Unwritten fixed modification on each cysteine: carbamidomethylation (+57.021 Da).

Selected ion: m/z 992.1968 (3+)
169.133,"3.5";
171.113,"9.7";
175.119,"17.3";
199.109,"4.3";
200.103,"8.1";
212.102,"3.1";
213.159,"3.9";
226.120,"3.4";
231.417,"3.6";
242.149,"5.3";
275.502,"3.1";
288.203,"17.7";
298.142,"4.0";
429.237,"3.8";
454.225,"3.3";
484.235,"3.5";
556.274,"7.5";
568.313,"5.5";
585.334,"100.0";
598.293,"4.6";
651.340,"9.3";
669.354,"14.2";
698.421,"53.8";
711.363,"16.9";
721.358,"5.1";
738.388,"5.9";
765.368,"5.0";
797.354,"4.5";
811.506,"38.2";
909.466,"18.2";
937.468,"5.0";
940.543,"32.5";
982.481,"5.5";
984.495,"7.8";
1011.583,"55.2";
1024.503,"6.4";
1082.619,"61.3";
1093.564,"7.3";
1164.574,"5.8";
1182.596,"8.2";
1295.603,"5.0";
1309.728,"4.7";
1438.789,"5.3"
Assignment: GLAQADLSLDPTPSGLENLAAEILPAELR (99%)
Calculated mass: 2973.5659 Da; Precursor mass error: +0.9 ppm; Intensity explained: 80%; Bond coverage: 16 of 28; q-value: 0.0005; Neutral mass: 2973.569 Da; Order not fixed by the main ion series: G1-L2, Q4-D6, S8-D10, P11-T12, P13-L16, N18-L19, P25-E27
Identified fragments:
mz,ion
175.119,y1
288.203,y2
585.334,y5
698.421,y6
811.506,y7
940.543,y8
1011.583,y9
1082.619,y10
1309.728,y12
1438.789,y13
171.113,b2
242.149,b3
556.274,b6
669.354,b7
984.495,b10
1182.596,b12
568.313,y5-NH3
651.340,b7-H2O
1164.574,b12-H2O
199.109,internal-PT
200.103,internal-AQ
298.142,internal-PAE
429.237,internal-DLSL

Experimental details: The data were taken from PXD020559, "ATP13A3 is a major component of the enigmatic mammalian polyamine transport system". The sample originates from Cricetulus griseus. The study asks why mutant Chinese hamster ovary cells (CHO-MG) take up less polyamine and resist the polyamine synthesis inhibitor MGBG. Label-free membrane proteomics compared four biological replicates each of wild-type CHO and CHO-MG cells, alongside genome sequencing and knockdown or complementation of ATP13A3. The digest was prepared with trypsin. For these measurements the instrument was Q Exactive HF. These are deconvoluted peaks, so an ion of higher charge, the precursor included, can appear at its 1+ m/z.